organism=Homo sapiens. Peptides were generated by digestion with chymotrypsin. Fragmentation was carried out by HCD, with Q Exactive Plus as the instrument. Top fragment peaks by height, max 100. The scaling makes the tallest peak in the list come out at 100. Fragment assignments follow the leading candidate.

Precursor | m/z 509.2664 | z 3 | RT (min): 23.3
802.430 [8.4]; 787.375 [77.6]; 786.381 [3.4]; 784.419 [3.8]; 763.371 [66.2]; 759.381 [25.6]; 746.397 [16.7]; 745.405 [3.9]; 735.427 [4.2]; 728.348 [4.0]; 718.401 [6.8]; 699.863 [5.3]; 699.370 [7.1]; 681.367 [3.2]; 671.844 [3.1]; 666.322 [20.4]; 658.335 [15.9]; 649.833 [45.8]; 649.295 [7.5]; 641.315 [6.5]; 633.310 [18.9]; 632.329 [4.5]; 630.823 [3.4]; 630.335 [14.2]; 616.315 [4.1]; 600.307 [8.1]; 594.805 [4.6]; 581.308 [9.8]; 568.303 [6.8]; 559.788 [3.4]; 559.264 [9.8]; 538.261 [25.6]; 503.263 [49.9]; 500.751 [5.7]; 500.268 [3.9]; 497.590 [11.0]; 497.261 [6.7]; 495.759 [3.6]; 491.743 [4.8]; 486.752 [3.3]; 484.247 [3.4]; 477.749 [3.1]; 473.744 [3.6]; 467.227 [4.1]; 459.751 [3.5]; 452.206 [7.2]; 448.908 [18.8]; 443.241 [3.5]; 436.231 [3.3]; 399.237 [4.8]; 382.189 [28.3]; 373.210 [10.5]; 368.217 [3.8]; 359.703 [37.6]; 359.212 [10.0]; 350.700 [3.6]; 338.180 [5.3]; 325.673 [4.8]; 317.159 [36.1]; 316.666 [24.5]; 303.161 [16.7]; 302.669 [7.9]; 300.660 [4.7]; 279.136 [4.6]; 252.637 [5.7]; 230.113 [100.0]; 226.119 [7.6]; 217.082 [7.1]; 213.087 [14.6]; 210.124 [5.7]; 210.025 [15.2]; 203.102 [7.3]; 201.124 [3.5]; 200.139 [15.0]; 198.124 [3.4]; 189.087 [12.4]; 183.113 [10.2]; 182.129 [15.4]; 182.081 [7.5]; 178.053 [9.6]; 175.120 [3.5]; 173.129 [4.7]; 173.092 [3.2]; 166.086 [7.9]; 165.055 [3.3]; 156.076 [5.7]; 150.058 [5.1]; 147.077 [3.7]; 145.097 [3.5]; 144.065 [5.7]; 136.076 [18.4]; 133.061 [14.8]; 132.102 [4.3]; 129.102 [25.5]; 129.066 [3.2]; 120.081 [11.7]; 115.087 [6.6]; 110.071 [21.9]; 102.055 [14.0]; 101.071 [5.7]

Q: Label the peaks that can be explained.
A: 101.071: a1; 102.055: Imm-E; 110.071: Imm-H; 136.076: Imm-Y; 182.081: y1; 200.139: a2; 210.124: b2-H2O; 252.637: b4-NH3²⁺; 316.666: b5-H2O²⁺; 317.159: b5-NH3²⁺; 325.673: b5²⁺; 338.180: y2; 373.210: b6-H2O²⁺; 382.189: y6²⁺; 399.237: int(REI); 467.227: y3; 503.263: y8²⁺; 538.261: y4; 581.308: y9²⁺; 594.805: b10²⁺; 632.329: b5-H2O; 633.310: b5-NH3; 641.315: y10-NH3²⁺; 649.295: y5-NH3; 649.833: y10²⁺; 666.322: y5; 699.370: y11²⁺; 745.405: b6-H2O; 746.397: b6-NH3; 763.371: y6

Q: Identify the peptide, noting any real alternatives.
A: QVHREIPQAERY
Confidence: very high
Also possible: -